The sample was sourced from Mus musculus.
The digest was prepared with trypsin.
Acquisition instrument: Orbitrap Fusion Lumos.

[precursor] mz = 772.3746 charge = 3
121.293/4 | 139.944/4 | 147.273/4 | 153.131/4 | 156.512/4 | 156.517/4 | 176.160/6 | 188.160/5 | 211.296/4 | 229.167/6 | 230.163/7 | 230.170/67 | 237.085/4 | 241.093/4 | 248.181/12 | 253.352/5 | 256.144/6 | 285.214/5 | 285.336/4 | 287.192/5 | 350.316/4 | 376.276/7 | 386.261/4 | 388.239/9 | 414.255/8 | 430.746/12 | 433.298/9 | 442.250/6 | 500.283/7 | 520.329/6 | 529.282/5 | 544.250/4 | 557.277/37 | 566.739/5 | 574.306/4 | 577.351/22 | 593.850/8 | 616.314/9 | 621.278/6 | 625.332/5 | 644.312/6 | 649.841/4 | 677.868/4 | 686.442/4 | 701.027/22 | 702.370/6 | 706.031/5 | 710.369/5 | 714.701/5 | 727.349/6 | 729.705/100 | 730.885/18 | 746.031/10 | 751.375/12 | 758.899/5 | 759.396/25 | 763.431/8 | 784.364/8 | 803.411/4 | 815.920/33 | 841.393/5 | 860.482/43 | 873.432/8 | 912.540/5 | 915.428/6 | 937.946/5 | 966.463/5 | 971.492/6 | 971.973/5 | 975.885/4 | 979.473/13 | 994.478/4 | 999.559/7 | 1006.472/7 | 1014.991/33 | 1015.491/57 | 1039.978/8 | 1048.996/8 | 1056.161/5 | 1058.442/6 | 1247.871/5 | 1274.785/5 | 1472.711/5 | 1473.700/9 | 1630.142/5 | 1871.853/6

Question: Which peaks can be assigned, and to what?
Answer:
- 376.276: y(1)
- 433.298: y(2)
- 520.329: y(3)
- 577.351: y(4)
- 763.431: y(5)
- 860.482: y(6)
- 430.746: y(6)(2+)
- 593.850: y(9)(2+)
- 702.370: y(11)(2+)
- 730.885: y(12)(2+)
- 621.278: b(3)
- 999.559: y(7)-NH3
- 500.283: y(7)-NH3(2+)
- 442.250: b(2)-CH4SO
- 557.277: b(3)-CH4SO
- 644.312: b(4)-CH4SO
- 230.170: tag ion

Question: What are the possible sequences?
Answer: [+229.1629]-M[+15.9949]EDSM[+15.9949]GGC[+57.0215]GIRPWGSGK[+229.1629] [almost certain]

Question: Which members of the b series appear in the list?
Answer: b3.

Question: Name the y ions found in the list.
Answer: y1, y2, y3, y4, y5, y6, y9, y11 and y12.